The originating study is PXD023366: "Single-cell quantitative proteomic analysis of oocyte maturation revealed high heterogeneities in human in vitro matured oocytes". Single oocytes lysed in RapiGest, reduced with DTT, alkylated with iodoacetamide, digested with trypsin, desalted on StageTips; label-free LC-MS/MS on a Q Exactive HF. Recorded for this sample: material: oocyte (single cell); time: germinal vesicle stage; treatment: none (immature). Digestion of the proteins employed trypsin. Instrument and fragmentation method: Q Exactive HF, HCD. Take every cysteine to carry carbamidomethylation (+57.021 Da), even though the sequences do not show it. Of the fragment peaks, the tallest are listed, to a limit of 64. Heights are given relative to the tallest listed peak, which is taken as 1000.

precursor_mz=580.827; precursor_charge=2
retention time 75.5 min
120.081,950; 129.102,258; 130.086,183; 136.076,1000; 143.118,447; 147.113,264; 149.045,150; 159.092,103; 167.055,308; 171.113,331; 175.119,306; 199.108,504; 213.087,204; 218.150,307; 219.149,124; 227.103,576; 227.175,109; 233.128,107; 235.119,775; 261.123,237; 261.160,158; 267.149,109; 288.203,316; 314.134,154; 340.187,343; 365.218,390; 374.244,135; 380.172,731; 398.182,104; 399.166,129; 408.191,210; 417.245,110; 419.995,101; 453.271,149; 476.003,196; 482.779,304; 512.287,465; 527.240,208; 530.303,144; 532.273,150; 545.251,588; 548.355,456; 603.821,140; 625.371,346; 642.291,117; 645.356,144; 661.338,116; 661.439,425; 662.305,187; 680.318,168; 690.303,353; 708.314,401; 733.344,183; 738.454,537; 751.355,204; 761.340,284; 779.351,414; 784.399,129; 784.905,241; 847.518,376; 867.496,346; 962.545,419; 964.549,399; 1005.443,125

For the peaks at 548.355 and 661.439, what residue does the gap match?
Measured gap 113.084 versus residue mass 113.084: a match to leucine or isoleucine (L/I).

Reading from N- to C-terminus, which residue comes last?
Arginine, i.e. R.

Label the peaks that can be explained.
175.119 [y1 +R]; 288.203 [y2 +L]; 548.355 [y4 +FL]; 661.439 [y5 +I]; 847.518 [y6 +W]; 962.545 [y7 +D]; 530.303 [y8(2+) +P]; 199.108 [b2 +TP]; 314.134 [b3 +D]; 171.113 [a2]; 374.244 [int. IFL]; 399.166 [int. PDW]; 120.081 [immonium F]; 159.092 [immonium W]

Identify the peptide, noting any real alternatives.
TPDWIFLLR
Match probability: 0.99
Alternatives: none

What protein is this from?
Clathrin heavy chain 2 (CLTCL1, P53675), residues 511 to 519; the same sequence is also encoded elsewhere (other genes: 1).

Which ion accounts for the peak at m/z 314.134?
Assignment for m/z 314.134: b3, i.e. the first 3 residues (TPD), charge 1+.